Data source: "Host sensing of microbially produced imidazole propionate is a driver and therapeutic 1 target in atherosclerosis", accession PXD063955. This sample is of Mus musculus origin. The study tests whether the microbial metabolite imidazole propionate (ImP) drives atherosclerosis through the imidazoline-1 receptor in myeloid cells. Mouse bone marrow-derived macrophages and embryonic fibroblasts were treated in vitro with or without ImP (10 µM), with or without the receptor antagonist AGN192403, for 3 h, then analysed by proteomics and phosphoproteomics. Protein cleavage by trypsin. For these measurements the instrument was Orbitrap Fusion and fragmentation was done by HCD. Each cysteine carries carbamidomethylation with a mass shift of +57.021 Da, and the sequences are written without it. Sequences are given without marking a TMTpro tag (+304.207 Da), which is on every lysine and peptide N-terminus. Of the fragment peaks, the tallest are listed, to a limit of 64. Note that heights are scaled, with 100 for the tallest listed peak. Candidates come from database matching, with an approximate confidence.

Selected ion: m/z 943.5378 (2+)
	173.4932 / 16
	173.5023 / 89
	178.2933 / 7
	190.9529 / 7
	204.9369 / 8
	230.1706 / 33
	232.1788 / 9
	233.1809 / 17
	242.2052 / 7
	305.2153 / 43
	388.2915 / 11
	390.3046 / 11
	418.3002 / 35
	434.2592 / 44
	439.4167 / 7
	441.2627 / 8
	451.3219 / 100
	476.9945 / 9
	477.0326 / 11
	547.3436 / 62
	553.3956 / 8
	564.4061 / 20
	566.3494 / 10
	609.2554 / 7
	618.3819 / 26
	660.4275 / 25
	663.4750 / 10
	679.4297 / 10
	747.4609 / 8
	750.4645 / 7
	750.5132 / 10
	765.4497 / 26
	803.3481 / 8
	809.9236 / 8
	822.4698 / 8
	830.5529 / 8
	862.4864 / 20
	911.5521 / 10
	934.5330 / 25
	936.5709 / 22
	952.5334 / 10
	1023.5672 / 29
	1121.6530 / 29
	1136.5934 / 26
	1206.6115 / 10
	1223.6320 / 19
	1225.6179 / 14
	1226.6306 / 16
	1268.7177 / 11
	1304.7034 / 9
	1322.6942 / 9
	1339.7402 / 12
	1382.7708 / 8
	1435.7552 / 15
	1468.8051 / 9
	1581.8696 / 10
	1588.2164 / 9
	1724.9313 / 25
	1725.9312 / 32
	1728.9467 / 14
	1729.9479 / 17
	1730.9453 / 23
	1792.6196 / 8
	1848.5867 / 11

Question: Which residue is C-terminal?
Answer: Residue: lysine (K).

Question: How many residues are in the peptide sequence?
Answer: Residues: 12.

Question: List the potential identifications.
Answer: LEAFGQGESVLK
Certainty: probable, 90%

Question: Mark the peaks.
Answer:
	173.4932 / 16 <?>
	173.5023 / 89 <?>
	178.2933 / 7 <?>
	190.9529 / 7 <?>
	204.9369 / 8 <?>
	230.1706 / 33 <?>
	232.1788 / 9 <?>
	233.1809 / 17 <?>
	242.2052 / 7 <?>
	305.2153 / 43 <intact tag>
	388.2915 / 11 <?>
	390.3046 / 11 <a_1>
	418.3002 / 35 <b_1>
	434.2592 / 44 <?>
	439.4167 / 7 <?>
	441.2627 / 8 <?>
	451.3219 / 100 <y_1>
	476.9945 / 9 <?>
	477.0326 / 11 <?>
	547.3436 / 62 <b_2>
	553.3956 / 8 <?>
	564.4061 / 20 <y_2>
	566.3494 / 10 <?>
	609.2554 / 7 <?>
	618.3819 / 26 <b_3>
	660.4275 / 25 <?>
	663.4750 / 10 <y_3>
	679.4297 / 10 <?>
	747.4609 / 8 <?>
	750.4645 / 7 <?>
	750.5132 / 10 <y_4>
	765.4497 / 26 <b_4>
	803.3481 / 8 <?>
	809.9236 / 8 <?>
	822.4698 / 8 <b_5>
	830.5529 / 8 <?>
	862.4864 / 20 <?>
	911.5521 / 10 <?>
	934.5330 / 25 <?>
	936.5709 / 22 <y_6>
	952.5334 / 10 <?>
	1023.5672 / 29 <?>
	1121.6530 / 29 <y_8>
	1136.5934 / 26 <b_8>
	1206.6115 / 10 <b_9-NH3>
	1223.6320 / 19 <b_9>
	1225.6179 / 14 <?>
	1226.6306 / 16 <?>
	1268.7177 / 11 <y_9>
	1304.7034 / 9 <?>
	1322.6942 / 9 <b_10>
	1339.7402 / 12 <?>
	1382.7708 / 8 <?>
	1435.7552 / 15 <?>
	1468.8051 / 9 <y_11>
	1581.8696 / 10 <?>
	1588.2164 / 9 <?>
	1724.9313 / 25 <?>
	1725.9312 / 32 <?>
	1728.9467 / 14 <?>
	1729.9479 / 17 <?>
	1730.9453 / 23 <?>
	1792.6196 / 8 <?>
	1848.5867 / 11 <?>

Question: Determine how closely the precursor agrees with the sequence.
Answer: Theoretical m/z = 943.5476, thus error = -10.4 ppm.